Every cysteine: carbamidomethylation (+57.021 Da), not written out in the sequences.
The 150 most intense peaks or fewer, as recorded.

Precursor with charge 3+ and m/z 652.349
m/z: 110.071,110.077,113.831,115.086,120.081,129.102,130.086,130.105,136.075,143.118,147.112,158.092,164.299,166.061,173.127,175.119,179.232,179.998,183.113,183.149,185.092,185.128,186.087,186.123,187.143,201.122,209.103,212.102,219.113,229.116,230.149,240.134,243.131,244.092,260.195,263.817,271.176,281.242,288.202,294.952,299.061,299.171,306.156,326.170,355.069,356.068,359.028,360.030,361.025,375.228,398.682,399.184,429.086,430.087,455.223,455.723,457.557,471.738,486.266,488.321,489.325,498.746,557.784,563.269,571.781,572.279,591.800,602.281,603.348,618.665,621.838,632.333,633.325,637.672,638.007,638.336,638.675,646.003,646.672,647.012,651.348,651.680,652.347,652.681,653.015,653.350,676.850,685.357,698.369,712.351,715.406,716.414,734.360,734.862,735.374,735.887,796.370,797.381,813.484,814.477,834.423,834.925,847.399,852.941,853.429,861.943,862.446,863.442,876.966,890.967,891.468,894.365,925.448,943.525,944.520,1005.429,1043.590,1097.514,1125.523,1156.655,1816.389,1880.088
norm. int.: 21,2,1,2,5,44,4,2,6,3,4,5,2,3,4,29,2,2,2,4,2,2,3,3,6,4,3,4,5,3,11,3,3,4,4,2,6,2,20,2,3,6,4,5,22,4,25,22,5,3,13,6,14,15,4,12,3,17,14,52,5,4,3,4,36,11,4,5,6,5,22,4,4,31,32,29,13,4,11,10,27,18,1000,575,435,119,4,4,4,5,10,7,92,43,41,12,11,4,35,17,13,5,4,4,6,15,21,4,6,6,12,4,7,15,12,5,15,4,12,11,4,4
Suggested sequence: TLRN(+0.98)GRGGEAEPLDLSLR 0.99
Molecular formula: C81H139N27O29
Monoisotopic mass: 1954.0232 Da
Intensity explained: 79%
Bonds covered: 10 of 17
Protein: Zinc finger protein 219 (ZNF219, Q9P2Y4)
Organism: Homo sapiens
Marked peaks: {"158.092": "y1-NH3", "173.127": "int(LS-CO)", "175.119": "y1", "183.113": "int(LS-H2O)", "186.123": "b3++", "187.143": "a2", "201.122": "int(LS)", "229.116": "int(LD)", "244.092": "int(GGE)", "271.176": "y2-NH3", "288.202": "y2", "326.170": "int(PLD)", "375.228": "y3", "471.738": "b9++", "486.266": "b4", "488.321": "y4", "489.325": "y4 13C", "498.746": "b10-NH3++", "563.269": "b11-NH3++", "571.781": "b11++", "572.279": "b11++ 13C", "591.800": "y11-NH3++", "603.348": "y5", "618.665": "y17+++", "646.672": "precursor-NH3+++", "647.012": "precursor-NH3+++ 13C", "652.347": "precursor+++", "652.681": "precursor+++ 13C", "653.015": "precursor+++ 13C2", "653.350": "precursor+++ 13C3", "676.850": "b13++", "698.369": "y13-NH3++", "734.360": "b14++", "734.862": "b14++ 13C", "813.484": "y7", "834.423": "b16++", "834.925": "b16++ 13C", "861.943": "y16-H2O++", "862.446": "y16-NH3++", "890.967": "b17++", "891.468": "b17++ 13C", "925.448": "b9-NH3", "1125.523": "b11-NH3"}

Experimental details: The sample was taken from Homo sapiens. Proteolysis: trypsin. Fragment ions were generated by HCD.